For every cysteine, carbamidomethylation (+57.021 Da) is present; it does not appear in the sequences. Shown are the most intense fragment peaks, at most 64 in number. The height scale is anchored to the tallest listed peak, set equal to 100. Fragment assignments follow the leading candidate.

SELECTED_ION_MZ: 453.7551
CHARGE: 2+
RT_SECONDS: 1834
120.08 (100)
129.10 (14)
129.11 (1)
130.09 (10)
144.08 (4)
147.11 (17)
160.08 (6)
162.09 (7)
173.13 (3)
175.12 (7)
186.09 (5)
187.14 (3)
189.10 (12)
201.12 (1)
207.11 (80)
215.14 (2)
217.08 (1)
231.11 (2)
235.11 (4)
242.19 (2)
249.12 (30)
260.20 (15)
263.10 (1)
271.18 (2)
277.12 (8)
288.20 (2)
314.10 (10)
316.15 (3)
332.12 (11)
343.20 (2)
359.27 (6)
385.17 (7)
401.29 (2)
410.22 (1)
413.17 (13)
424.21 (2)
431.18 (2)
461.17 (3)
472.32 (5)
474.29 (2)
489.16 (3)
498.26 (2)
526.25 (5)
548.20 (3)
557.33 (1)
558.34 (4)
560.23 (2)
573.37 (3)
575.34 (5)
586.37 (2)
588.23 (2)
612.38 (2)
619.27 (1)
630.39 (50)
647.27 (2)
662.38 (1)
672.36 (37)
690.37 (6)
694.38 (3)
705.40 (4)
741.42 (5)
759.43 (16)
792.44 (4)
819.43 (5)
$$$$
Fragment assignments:
| m/z | ion |
|---|---|
| 120.08 | immonium F |
| 630.39 | y6 |
| 249.12 | a2 |
| 759.43 | y7 |
| 277.12 | b2 |
| 175.12 | y1 |
| 741.42 | y7-H2O |
| 472.32 | y4 |
| 573.37 | y5 |
| 288.20 | y2 |
| 401.29 | y3 |
| 271.18 | y2-NH3 |
| 612.38 | y6-H2O |
| 343.20 | int GTAL |
| 129.11 | immonium R |
Best hit: FEGTALLR
Confidence: 0.99
Chemical formula: C41H67N11O12 | Precursor mass error: -1.6 ppm | Protein match: Lipopolysaccharide export system permease protein LptF (lptF, P0AFA0) | Organism: Escherichia coli | Residues the ladder does not order: none

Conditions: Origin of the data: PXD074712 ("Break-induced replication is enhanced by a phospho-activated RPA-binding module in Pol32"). The study covers Escherichia coli and Saccharomyces cerevisiae. Experimental condition: material: recombinant Trx-Pol32 RBM (aa 248-264) fusion protein expressed in E. coli; treatment: in vitro kinase reaction with TAP-tagged Cdc7. Protease: trypsin. The peptide ions were fragmented by HCD; the mass spectrometer was Orbitrap Exploris 480.